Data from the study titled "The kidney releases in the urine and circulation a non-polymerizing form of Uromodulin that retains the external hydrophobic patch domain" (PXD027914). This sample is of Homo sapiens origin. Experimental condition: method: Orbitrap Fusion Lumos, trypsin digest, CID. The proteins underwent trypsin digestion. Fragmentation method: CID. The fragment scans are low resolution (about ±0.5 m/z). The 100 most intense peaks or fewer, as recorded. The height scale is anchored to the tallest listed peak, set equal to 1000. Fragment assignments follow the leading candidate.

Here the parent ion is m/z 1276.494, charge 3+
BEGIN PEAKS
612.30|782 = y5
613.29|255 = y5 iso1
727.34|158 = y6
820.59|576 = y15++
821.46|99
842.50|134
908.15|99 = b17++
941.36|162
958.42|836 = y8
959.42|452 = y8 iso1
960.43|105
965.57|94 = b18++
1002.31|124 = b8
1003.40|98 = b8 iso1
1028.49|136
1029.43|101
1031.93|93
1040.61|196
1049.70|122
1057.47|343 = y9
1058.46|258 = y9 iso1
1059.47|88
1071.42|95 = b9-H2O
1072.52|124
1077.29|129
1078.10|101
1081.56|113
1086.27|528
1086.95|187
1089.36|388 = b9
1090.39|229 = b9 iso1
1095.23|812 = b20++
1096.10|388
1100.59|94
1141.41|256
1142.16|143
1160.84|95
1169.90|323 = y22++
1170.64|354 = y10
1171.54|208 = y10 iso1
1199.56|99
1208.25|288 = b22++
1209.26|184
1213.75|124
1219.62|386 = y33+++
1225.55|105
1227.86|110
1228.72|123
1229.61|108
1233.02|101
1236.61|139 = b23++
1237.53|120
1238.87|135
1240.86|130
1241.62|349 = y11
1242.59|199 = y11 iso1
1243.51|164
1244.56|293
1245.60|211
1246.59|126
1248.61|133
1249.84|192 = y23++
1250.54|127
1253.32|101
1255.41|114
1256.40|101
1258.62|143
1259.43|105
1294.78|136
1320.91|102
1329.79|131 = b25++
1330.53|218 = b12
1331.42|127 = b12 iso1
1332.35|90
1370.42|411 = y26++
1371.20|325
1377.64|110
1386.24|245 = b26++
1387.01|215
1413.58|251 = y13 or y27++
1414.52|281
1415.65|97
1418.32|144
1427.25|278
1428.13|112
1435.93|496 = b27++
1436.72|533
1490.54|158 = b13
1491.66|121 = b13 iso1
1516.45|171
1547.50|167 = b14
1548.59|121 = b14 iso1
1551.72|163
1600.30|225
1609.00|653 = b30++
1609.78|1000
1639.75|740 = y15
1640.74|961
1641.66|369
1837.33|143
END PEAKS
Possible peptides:
- GDGWHC(+57.02)EC(+57.02)SPGSC(+57.02)GPGLDC(+57.02)VPEGDALVC(+57.02)ADPC(+57.02)QAH (99%)
Mods: carbamidomethylation on C6, carbamidomethylation on C8, carbamidomethylation on C13, carbamidomethylation on C19, carbamidomethylation on C28 and carbamidomethylation on C32
Molecular formula: C153H227N47O57S6
Bond coverage: 17 of 34
Species: Homo sapiens